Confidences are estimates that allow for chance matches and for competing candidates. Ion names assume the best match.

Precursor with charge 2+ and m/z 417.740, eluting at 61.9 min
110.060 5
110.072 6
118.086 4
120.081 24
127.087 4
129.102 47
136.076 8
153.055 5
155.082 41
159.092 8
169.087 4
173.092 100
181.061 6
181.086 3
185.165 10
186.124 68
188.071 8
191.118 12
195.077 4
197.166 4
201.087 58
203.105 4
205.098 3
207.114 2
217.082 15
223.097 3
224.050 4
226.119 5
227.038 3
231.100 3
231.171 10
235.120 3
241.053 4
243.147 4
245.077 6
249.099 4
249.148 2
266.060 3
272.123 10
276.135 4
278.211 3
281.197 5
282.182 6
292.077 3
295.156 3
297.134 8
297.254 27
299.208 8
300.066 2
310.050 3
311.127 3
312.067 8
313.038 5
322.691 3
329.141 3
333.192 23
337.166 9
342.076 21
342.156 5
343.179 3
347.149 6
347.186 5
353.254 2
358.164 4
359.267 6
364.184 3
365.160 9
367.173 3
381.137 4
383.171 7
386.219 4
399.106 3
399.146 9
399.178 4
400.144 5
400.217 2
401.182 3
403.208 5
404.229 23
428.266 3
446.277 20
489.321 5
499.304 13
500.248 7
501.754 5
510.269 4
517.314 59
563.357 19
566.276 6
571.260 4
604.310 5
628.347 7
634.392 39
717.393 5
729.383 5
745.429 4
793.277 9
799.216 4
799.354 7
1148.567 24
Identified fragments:
* 118.086 = y(1)
* 231.171 = y(2)
* 359.267 = y(3)
* 563.357 = y(5)
* 282.182 = y(5)^2
* 634.392 = y(6)
* 201.087 = b(2)
* 272.123 = b(3)
* 604.310 = b(6)
* 717.393 = b(7)
* 745.429 = y(7)-H2O
* 401.182 = b(4)-H2O
* 173.092 = a(2)
* 276.135 = internal AFG
* 299.208 = internal GKI
* 333.192 = internal FGK
* 404.229 = internal AFGK
* 446.277 = internal FGKI
* 120.081 = Imm-F
Hits:
1. AEAFGKIV 95%
Calculated mass: 833.4647 Da
Explained intensity: 36%
Bonds covered: 5 of 7
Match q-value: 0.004
Protein match: Transcription intermediary factor 1-beta (TRIM28, Q13263)
Position in protein: 402-409
Order not shown by the fragments: A1-E2, F4-G5

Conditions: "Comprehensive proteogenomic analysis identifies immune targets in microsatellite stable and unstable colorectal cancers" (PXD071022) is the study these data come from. organism=Homo sapiens. Sample details: material: primary tumor tissue (colon); clinical group: colorectal signet ring cell carcinoma; extract: HLA class I peptides (W6/32 immunoprecipitation). Which protease was used? None; the peptides were measured undigested. Instrument = Orbitrap Ascend.